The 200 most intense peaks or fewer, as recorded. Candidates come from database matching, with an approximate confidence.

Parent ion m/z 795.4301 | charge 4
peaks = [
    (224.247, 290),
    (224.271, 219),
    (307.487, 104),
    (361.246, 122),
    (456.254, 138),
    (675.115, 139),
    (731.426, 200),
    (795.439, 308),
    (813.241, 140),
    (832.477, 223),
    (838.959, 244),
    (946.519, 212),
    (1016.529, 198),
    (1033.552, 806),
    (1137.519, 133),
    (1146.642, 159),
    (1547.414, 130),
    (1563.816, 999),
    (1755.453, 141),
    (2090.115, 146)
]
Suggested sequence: IYKRNPTFIDLSDLVEQISNTGLAETLK
Confidence: strong
Modifications: none | Calculated monoisotopic mass: 3177.6921 Da | Error: -0.3 ppm | Bonds covered: 8 of 27 | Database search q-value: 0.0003
Explained peaks:
361.246 y3
731.426 y7
832.477 y8
946.519 y9
1033.552 y10
1146.642 y11
1563.816 b13
838.959 b14++
1016.529 y10-NH3

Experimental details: Biological source: Nitrososphaera viennensis EN76. The study examines how the soil ammonia-oxidizing archaeon Nitrososphaera viennensis responds to copper limitation induced by the chelator TETA. Transcriptomics compared copper-limited and copper-replete cultures. Proteomics covered only two copper-limited cultures harvested on day 13, with no control proteomes. Conditions of this sample: strain: EN76; material: cells; treatment: copper limitation (TETA chelator); time: 13 days; extract: TRIzol protein extract. The protease used was trypsin. Recorded on Q Exactive Plus. Where isotope peaks gave a fragment's charge, it was converted to its singly charged m/z.